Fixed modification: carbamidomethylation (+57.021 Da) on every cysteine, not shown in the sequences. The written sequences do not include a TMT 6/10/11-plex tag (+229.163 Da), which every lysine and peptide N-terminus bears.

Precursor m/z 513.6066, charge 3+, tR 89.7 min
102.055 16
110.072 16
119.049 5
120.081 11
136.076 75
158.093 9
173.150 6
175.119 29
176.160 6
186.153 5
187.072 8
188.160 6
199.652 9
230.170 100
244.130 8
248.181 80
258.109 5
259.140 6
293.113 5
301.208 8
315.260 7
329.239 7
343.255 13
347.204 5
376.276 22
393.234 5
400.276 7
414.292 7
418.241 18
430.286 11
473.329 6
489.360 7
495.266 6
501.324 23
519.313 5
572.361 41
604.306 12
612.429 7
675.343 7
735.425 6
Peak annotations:
175.119	y1 +R
347.204	y3 +AT
418.241	y4 +A
604.306	y6 +GE
675.343	y7 +A
343.255	b1 +I
430.286	b2 +S
501.324	b3 +A
572.361	b4 +A
735.425	b5 +Y
158.093	y1-17
259.140	y2-17
315.260	a1
473.329	a3
187.072	int(GE)
244.130	int(AAT)
258.109	int(EAG)
293.113	int(YE)
102.055	immonium E
136.076	immonium Y
230.170	tag ion
Peptide call: ISAAYEAGEAATR, probability 99%
PTMs: only the fixed ones
Molecular formula: C63[13C]4H108N17[15N]O23
Calculated mass: 1537.7939 Da
Precursor mass error: +2.6 ppm
Explained intensity: 64%
Bond coverage: 10 of 12
Observed mass: 1537.798 Da

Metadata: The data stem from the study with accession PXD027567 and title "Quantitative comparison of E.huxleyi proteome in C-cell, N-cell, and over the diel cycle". The sample is from Emiliania huxleyi. Enzyme: trypsin. The measurements used Q Exactive HF as the mass spectrometer and HCD for fragmentation.